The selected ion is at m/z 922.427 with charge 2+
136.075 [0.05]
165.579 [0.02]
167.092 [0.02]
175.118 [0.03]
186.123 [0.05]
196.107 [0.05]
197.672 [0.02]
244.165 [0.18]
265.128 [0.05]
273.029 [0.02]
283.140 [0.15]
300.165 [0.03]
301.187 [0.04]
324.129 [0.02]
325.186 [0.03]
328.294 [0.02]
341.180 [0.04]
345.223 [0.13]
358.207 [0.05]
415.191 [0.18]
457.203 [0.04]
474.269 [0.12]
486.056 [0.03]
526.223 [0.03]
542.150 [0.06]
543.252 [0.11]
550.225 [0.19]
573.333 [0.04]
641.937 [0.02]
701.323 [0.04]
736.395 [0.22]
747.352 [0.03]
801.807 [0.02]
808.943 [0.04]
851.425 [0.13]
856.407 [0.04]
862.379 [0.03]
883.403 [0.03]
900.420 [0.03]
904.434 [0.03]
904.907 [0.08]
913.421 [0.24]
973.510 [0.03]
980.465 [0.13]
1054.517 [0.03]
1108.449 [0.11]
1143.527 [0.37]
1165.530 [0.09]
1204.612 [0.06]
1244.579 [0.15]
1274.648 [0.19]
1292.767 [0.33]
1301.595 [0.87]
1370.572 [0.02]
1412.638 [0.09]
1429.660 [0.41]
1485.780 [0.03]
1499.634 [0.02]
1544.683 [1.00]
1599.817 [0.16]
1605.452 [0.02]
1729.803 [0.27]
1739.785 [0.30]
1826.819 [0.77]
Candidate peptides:
1) [Carbamidomethyl]-NKDQGTYEDYVEGLR [60%]
2) NK[Carbamidomethyl]DQGTYEDYVEGLR [30%]
The doubt is over which residue is modified.
Precursor neutral mass: 1842.839 Da
Peak annotations under the best match:
ion	m/z
imm. Y	136.08
y1+	175.12
b2-NH3+	283.14
b2+	300.17
y3+	345.22
b3+	415.19
y4+	474.27
b4-NH3+	526.22
b4+	543.25
y5+	573.33
b6+	701.32
y6+	736.40
y7+	851.43
p-H2O++	913.42
y8+	980.47
b9+	1108.45
y9+	1143.53
y10+	1244.58
y11+	1301.60
b11+	1370.57
y12-NH3+	1412.64
y12+	1429.66
b12+	1499.63
y13+	1544.68

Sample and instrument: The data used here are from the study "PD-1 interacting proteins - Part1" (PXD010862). The origin of the sample is Mus musculus. Short-term expanded CD4+ T cells were lysed in n-dodecyl-β-maltoside buffer. Affinity purification was on Strep-Tactin beads with D-biotin elution, then tryptic digestion. Analysis was on an Orbitrap Fusion Lumos using DDA HCD for the spectral library and SWATH-MS for quantification. Sample conditions: material: CD4+ effector T cells; extract: Strep-Tactin affinity purification of PD-1 complexes. Proteolysis was carried out with trypsin. Source instrument: Orbitrap Fusion Lumos. The peak lists were processed by MaxQuant, which moves fragments of known charge to their 1+ m/z.